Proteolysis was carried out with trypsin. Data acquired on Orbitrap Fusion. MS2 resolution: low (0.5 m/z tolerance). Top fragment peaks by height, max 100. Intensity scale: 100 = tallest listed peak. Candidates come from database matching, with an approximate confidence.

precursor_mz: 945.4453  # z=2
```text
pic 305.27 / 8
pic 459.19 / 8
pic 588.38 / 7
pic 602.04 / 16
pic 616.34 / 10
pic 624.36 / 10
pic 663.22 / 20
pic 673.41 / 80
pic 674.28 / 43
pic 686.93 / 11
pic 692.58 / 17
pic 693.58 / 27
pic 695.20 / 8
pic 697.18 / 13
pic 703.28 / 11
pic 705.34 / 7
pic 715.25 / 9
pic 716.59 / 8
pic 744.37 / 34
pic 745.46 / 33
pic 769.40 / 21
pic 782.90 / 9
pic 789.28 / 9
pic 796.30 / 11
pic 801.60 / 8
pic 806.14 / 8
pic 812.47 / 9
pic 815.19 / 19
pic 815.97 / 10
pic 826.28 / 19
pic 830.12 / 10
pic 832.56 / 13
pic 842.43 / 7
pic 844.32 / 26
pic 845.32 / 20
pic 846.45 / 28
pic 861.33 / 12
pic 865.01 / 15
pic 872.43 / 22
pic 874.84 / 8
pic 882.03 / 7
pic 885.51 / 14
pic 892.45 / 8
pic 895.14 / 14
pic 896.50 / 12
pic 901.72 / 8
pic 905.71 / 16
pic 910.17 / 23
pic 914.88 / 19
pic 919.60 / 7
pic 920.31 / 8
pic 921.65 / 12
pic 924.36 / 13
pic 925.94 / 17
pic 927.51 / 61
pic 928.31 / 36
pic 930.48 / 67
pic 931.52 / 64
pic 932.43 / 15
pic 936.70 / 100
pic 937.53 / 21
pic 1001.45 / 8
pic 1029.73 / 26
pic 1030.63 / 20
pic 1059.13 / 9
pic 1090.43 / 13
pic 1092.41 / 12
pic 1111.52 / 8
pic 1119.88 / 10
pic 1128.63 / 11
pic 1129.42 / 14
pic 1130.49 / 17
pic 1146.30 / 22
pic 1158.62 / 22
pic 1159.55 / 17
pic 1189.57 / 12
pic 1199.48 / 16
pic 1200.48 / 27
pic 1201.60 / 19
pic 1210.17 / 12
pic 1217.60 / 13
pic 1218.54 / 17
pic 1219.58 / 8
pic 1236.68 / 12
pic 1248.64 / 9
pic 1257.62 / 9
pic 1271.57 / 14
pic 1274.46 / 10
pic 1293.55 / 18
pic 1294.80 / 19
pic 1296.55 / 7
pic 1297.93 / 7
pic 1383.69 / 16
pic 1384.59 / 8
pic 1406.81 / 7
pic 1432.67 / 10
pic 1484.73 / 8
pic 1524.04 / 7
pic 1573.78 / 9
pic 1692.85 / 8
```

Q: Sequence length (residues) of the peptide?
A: Residue count: 18.

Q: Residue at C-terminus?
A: Arginine, symbol R.

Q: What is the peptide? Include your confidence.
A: QGSGEC(+57.02)LEVWAGPLSGSR
ID confidence: 0.99
Also possible: none

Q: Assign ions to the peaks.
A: y6 = 616.34 | y7 = 673.41 | y8 = 744.37 | y9 = 930.48 | y11 = 1158.62 | y12 = 1271.57 | y13(2+) = 716.59 | b5 = 459.19 | b8 = 861.33 | b11 = 1217.60 | b12 = 1274.46 | b14 = 1484.73 | b7-NH3 = 715.25 | b8-NH3 = 844.32 | b10-NH3 = 1129.42 | b11-H2O = 1199.48 | b11-NH3 = 1200.48 | b12-NH3 = 1257.62 | a11 = 1189.57 | parent-H2O(2+) = 936.70 | y7 iso1 = 674.28 | y11 iso1 = 1159.55 | b11-NH3 iso1 = 1201.60